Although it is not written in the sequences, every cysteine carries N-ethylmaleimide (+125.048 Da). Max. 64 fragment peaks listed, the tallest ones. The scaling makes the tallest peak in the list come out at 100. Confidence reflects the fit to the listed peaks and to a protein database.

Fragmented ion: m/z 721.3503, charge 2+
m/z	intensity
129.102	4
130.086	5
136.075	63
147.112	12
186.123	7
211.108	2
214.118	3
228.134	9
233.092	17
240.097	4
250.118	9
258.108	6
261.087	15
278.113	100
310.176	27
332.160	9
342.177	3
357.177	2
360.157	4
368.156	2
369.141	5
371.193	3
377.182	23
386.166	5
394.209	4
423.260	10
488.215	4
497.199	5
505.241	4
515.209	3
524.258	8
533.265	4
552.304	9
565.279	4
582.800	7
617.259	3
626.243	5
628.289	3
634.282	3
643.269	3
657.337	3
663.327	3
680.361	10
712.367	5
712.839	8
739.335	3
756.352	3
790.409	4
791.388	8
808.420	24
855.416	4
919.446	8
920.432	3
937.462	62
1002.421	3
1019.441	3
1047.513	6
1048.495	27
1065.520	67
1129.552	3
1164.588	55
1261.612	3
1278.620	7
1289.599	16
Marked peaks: 147.112 -> y(1) +K, 310.176 -> y(2) +Y, 423.260 -> y(3) +I, 552.304 -> y(4) +E, 680.361 -> y(5) +Q, 808.420 -> y(6) +Q, 937.462 -> y(7) +E, 1065.520 -> y(8) +Q, 533.265 -> y(8)²⁺, 1164.588 -> y(9) +V, 582.800 -> y(9)²⁺, 278.113 -> b(2) +YN, 377.182 -> b(3) +V, 505.241 -> b(4) +Q, 634.282 -> b(5) +E, 1019.441 -> b(8) +QQE, 129.102 -> y(1)-H2O, 130.086 -> y(1)-NH3, 790.409 -> y(6)-H2O, 791.388 -> y(6)-NH3, 919.446 -> y(7)-H2O, 920.432 -> y(7)-NH3, 1047.513 -> y(8)-H2O, 1048.495 -> y(8)-NH3, 524.258 -> y(8)-H2O²⁺, 1261.612 -> y(10)-NH3, 261.087 -> b(2)-NH3, 360.157 -> b(3)-NH3, 488.215 -> b(4)-NH3, 617.259 -> b(5)-NH3, 1002.421 -> b(8)-NH3, 250.118 -> a(2), 712.839 -> prec-NH3²⁺, 186.123 -> internal NV-CO, 214.118 -> internal NV, 228.134 -> internal VQ, 240.097 -> internal QE-H2O, 258.108 -> internal QE, 342.177 -> internal NVQ, 357.177 -> internal VQE, 368.156 -> internal QEQ-H2O, 371.193 -> internal QEI, 386.166 -> internal QEQ, 515.209 -> internal EQQE, 136.075 -> immonium Y
Putative IDs:
- YNVQEQQEIYK, almost certain
Modifications: none | Molecular formula: C64H96N16O22 | Error: -1.7 ppm | Intensity explained: 86% | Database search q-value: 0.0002 | Neutral mass: 1440.686 Da | Order not shown by the fragments: Y1-N2

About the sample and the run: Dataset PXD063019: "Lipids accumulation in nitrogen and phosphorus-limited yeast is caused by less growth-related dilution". Species in the dataset: Yarrowia lipolytica and Rhodotorula toruloides. Sample conditions: strain: IFO0880; material: cells; method: label-free data-dependent acquisition, Orbitrap Fusion Lumos. Proteolytic enzyme: trypsin. Fragmentation was carried out by HCD.